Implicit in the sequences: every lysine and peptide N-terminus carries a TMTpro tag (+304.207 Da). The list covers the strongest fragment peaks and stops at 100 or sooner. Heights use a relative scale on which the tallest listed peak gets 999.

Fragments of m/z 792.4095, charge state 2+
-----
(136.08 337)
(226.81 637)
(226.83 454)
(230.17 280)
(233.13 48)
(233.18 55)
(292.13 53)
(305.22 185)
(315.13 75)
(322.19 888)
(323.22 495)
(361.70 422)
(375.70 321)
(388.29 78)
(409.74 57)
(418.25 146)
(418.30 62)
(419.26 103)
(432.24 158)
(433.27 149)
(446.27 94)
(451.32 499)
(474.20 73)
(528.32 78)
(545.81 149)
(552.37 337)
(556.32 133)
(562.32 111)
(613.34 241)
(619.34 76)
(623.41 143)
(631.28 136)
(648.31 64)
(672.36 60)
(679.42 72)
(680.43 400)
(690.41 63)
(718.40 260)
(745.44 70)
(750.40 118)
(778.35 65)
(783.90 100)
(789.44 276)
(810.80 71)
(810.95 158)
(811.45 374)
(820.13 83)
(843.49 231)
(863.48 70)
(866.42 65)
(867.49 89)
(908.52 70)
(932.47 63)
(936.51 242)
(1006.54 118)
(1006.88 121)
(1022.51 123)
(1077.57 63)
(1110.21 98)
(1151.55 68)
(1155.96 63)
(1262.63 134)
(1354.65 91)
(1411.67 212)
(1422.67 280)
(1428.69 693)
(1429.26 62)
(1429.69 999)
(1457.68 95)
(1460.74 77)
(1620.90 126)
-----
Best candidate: QQ(deam)GVAFPNDFR (prob. 0.99)
Formula: C65[13C]7H107N17[15N]2O21
Theoretical neutral mass: 1582.8064 Da
Precursor neutral mass: 1582.804 Da
Order not fixed by the main ion series: P7-D9, F10-R11
Labelled peaks: cleaved tag = 305.22, y2 = 322.19, b1 = 433.27, int. FPND = 474.20, b2 = 562.32, b3 = 619.34, y5-NH3 = 631.28, y5 = 648.31, a4 = 690.41, b4 = 718.40, y6-NH3 = 778.35, precursor-NH3(2+) = 783.90, b5 = 789.44, y7 = 866.42, a6 = 908.52, b6 = 936.51, y9 = 1022.51, y10 = 1151.55, b9 = 1262.63

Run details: Digest: trypsin. Tandem mass spectra were obtained on Orbitrap Fusion Lumos.